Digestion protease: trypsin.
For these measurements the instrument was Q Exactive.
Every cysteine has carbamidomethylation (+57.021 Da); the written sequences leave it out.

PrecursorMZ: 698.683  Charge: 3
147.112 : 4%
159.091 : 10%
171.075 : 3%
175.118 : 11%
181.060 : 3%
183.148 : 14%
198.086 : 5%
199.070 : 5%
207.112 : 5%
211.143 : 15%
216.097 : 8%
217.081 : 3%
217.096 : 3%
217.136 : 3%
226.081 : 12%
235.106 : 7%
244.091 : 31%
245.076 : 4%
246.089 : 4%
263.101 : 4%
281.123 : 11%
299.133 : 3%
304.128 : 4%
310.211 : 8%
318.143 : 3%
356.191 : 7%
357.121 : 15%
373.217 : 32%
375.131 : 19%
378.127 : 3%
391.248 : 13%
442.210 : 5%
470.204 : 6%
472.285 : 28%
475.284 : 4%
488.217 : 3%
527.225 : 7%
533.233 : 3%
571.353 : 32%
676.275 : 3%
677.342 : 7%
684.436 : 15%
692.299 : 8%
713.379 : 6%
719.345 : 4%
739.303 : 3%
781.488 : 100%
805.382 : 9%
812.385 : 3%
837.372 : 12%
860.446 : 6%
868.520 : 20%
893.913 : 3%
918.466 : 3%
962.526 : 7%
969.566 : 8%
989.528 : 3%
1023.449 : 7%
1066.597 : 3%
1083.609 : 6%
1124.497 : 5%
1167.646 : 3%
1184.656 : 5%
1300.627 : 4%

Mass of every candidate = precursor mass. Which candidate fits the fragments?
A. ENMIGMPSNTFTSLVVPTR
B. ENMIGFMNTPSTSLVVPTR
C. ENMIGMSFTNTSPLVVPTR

The answer is C.

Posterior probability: 0.99
Ion assignments: 175.118 = y1, 373.217 = y3, 472.285 = y4, 571.353 = y5, 684.436 = y6, 781.488 = y7, 391.248 = y7++, 868.520 = y8, 969.566 = y9, 1083.609 = y10, 1184.656 = y11, 860.446 = y16++, 244.091 = b2, 375.131 = b3, 488.217 = b4, 676.275 = b6, 356.191 = y3-NH3, 226.081 = b2-H2O, 357.121 = b3-H2O, 470.204 = b4-H2O, 527.225 = b5-H2O, 216.097 = a2, 183.148 = internal PL-CO, 207.112 = internal SF-CO, 211.143 = internal PL, 217.096 = internal SF-H2O, 235.106 = internal SF, 246.089 = internal NM, 310.211 = internal PLV
Likely co-fragmented peptide: NKEELVFLTWCSDGASIK, charge 3, m/z 699.68; its peaks: 147.112 = y1, 475.284 = y5, 677.342 = y7, 713.379 = b6, 837.372 = y8, 1023.449 = y9, 1124.497 = y10